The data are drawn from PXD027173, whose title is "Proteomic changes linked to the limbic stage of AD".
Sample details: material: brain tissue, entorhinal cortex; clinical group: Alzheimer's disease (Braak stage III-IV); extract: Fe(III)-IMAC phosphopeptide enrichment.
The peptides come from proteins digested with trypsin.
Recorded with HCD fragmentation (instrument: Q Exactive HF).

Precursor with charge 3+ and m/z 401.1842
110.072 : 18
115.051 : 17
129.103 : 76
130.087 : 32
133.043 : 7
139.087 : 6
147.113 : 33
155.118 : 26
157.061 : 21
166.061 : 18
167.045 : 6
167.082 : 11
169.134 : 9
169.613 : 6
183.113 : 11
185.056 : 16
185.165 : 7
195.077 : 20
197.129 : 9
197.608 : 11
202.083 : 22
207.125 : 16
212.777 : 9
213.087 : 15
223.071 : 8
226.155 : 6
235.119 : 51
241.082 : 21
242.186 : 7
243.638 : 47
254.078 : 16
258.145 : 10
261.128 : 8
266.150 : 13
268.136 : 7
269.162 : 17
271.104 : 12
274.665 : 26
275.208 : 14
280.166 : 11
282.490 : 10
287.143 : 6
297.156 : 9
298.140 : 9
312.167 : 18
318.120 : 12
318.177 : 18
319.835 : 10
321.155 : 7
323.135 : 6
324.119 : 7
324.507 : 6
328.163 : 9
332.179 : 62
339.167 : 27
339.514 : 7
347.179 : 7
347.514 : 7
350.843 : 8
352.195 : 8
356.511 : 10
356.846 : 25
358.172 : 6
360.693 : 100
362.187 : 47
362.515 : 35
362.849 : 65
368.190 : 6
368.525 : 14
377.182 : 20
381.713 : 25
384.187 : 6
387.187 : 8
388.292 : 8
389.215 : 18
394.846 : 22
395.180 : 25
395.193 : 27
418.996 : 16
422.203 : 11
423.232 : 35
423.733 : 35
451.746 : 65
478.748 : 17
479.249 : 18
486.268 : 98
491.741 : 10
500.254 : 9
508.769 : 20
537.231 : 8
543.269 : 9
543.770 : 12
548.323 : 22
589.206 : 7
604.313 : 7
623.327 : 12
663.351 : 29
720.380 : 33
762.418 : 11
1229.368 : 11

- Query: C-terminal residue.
  K (lysine).

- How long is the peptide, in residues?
  12 residues in total.

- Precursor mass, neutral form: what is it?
  The expression (m/z − 1.00728) × 3 evaluates to 1200.531 Da.

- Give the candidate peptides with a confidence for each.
  SNS(+79.97)LPHPAGGGK
Confidence in the match: 0.99
Other possibilities: none

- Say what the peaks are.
  * 147.113 = y1
* 318.177 = y4
* 389.215 = y5
* 486.268 = y6
* 243.638 = y6(2+)
* 623.327 = y7
* 312.167 = y7(2+)
* 720.380 = y8
* 360.693 = y8(2+)
* 202.083 = b2
* 129.103 = y1-H2O
* 130.087 = y1-NH3
* 451.746 = y10-H3PO4(2+)
* 508.769 = y11-H3PO4(2+)
* 185.056 = b2-NH3
* 271.104 = b3-H3PO4
* 384.187 = b4-H3PO4
* 368.525 = p-H3PO4(3+)
* 395.180 = p-H2O(3+)
* 110.072 = immonium H